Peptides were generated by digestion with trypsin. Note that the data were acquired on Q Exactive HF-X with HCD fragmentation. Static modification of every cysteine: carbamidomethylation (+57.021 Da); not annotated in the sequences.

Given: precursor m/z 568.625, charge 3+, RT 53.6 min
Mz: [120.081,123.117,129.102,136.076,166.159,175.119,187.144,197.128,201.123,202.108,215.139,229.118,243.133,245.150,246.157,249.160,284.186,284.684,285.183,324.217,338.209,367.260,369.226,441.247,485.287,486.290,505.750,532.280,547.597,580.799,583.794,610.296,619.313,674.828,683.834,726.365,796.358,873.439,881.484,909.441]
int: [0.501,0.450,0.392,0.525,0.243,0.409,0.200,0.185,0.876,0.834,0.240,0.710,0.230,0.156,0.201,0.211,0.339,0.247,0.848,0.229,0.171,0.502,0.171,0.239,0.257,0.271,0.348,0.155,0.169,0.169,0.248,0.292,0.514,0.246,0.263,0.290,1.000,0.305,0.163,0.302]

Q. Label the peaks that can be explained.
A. y1 +R 175.119 | y4 +QTQ 532.280 | y6 +GH 726.365 | y7 +F 873.439 | y8^2 +H 505.750 | y10^2 +GV 583.794 | y11^2 +A 619.313 | y12^2 +E 683.834 | b3 +[Gln->pyro-Glu]-QLL 338.209 | y12-H2O^2 674.828 | a2 197.128 | imm(F) 120.081

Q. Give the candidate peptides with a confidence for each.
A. [Gln->pyro-Glu]-QLLEAGVHFGHQTQR
Estimated probability: 0.99

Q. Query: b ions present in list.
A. b3.

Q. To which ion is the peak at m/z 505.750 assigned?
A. m/z 505.750 is assigned as y8^2, that is, the last 8 residues (HFGHQTQR), charge 2+.

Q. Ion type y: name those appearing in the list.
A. y1, y4, y6, y7, y8, y10, y11 and y12.

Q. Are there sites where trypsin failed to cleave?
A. No, none.